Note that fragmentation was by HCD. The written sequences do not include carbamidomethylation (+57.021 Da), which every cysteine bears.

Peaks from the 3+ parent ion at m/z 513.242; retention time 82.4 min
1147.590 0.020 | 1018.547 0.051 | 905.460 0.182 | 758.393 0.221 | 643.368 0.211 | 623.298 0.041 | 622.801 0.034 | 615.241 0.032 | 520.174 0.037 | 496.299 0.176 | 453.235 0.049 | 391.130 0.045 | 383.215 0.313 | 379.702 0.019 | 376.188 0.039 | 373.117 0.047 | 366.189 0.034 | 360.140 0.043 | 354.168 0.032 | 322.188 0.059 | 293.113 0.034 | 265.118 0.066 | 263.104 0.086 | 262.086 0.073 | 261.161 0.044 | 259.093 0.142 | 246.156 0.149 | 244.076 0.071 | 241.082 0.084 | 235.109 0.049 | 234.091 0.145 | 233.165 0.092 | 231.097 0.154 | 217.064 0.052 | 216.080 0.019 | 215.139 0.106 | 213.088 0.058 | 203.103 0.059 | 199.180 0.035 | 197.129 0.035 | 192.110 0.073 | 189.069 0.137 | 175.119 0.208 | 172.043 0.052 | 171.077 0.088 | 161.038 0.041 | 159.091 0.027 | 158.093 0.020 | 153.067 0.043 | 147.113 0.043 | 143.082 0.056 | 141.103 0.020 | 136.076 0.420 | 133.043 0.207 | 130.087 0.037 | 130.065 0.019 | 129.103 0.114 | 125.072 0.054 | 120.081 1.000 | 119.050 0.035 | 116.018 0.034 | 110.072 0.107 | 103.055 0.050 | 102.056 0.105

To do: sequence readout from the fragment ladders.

The neutral mass is 1536.704 Da for the 3+ precursor at m/z 513.242.

From the C-terminus, the y series, with water plus one proton (19.018) as its origin:
y1 175.119: +156.101 = R
y2 246.156: +71.037 = A
y3 383.215: +137.059 = H
y4 496.299: +113.084 = L/I
y5 643.368: +147.069 = F
y6 758.393: +115.025 = D
y7 905.460: +147.067 = F
y8 1018.547: +113.087 = L/I
y9 1147.590: +129.043 = E
End of the y ladder to MH+: 390.12 = a gap of unknown composition

Series: b; read from: N-terminus; start: a proton (1.007):
b2 262.086: +261.079 = a gap that fits C(+57.02) + T, or M(+15.99) + N (order open)
b3 391.130: +129.044 = E
b4 520.174: +129.044 = E

Result: {261.079}EELFDFLHAR, incomplete where a mass is shown. Leu and Ile weigh the same, so both are written L.

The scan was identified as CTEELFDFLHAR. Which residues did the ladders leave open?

261.079 Da is C(cam)T, whose residues add up to 261.078.
Calculated mass 1536.703 Da; observed 1536.704 Da.

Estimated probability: 99%
Ions assigned:
- 175.119: y1
- 246.156: y2
- 383.215: y3
- 192.110: y3^2
- 496.299: y4
- 643.368: y5
- 322.188: y5^2
- 758.393: y6
- 379.702: y6^2
- 905.460: y7
- 453.235: y7^2
- 1018.547: y8
- 1147.590: y9
- 262.086: b2
- 391.130: b3
- 520.174: b4
- 158.093: y1-NH3
- 366.189: y3-NH3
- 244.076: b2-H2O
- 373.117: b3-H2O
- 615.241: b5-H2O
- 133.043: a1
- 234.091: a2
- 203.103: internal TE-CO
- 213.088: internal TE-H2O
- 231.097: internal TE
- 233.165: internal LF-CO
- 235.109: internal FD-CO
- 241.082: internal EE-H2O
- 259.093: internal EE
- 261.161: internal LF
- 263.104: internal FD
- 360.140: internal TEE
- 376.188: internal LFD
- 102.056: E immonium
- 110.072: H immonium
- 120.081: F immonium